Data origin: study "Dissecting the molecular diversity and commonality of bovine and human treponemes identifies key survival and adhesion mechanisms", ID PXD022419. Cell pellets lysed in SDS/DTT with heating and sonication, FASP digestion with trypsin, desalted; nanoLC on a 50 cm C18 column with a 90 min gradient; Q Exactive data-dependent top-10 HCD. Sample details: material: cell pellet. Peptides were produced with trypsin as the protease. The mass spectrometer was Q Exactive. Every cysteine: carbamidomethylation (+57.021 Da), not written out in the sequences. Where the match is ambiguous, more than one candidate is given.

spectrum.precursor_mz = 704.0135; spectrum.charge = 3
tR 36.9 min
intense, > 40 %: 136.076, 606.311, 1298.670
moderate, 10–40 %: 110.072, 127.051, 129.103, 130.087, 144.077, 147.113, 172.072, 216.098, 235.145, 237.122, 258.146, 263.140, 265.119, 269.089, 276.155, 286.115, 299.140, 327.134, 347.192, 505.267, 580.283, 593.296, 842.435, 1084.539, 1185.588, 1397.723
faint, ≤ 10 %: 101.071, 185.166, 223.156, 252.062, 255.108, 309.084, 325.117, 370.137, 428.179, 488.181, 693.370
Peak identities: 101.071 = immonium Q | 110.072 = immonium H | 129.103 = y1-H2O | 130.087 = y1-NH3 | 136.076 = immonium Y | 144.077 = a2 | 147.113 = y1 | 172.072 = b2 | 216.098 = int NT | 235.145 = int YV-CO | 237.122 = int TY-CO | 258.146 = y2-H2O | 263.140 = int YV | 265.119 = int TY | 269.089 = b3-NH3 | 276.155 = y2 | 286.115 = b3 | 299.140 = int YY-CO | 327.134 = int YY | 347.192 = y3 | 370.137 = b4-NH3 | 428.179 = int TYY | 505.267 = y5 | 593.296 = y11++ | 606.311 = y6 | 842.435 = y8 | 1084.539 = y10 | 1185.588 = y11 | 1298.670 = y12 | 1397.723 = y13
Sequence: NGNTYYVLTNQHVTGTAEK
ID confidence: secure
PTMs: none
Formula: C91H140N26O32
Monoisotopic mass: 2109.0127 Da
Cleavages seen: 12 of 18
Protein: Peptidase Do (HMPREF9195_00535, A0AA87NSB3)
Order not fixed by the main ion series: N1-G2, T4-Y6, N10-Q11, H12-V13, G15-T16